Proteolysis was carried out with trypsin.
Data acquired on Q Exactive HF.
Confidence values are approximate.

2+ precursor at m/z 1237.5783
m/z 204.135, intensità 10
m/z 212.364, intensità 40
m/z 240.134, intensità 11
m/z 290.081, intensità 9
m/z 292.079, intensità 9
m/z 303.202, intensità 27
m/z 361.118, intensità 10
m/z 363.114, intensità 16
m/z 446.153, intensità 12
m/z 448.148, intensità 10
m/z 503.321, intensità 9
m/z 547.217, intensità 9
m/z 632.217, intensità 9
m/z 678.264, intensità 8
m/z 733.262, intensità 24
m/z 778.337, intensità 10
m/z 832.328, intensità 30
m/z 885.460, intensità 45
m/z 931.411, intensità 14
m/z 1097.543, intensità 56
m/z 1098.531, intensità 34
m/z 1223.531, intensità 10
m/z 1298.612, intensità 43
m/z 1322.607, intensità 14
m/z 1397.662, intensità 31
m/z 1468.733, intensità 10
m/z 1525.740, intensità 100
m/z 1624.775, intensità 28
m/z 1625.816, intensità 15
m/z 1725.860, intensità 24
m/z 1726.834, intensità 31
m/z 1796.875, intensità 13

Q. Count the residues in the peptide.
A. Its length is 24 residues.

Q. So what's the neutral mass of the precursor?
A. First m/z − 1.00728, then × 2: 2473.142 Da.

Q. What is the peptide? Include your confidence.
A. VSAEC(cam)MATVGAVSNPDHMNTVVGK (very high, 99%)

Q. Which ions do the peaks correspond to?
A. 204.135 is y2 | 240.134 is b3-H2O | 290.081 is int(EC(cam)) | 292.079 is int(C(cam)M) | 303.202 is y3 | 361.118 is int(AEC(cam)) | 363.114 is int(C(cam)MA) | 448.148 is int(SAEC(cam)) | 503.321 is y5 | 547.217 is b5 | 678.264 is b6 | 832.328 is b8-H2O | 885.460 is y8 | 931.411 is b9-H2O | 1097.543 is y10 | 1298.612 is y12 | 1397.662 is y13 | 1468.733 is y14 | 1525.740 is y15 | 1725.860 is y17 | 1796.875 is y18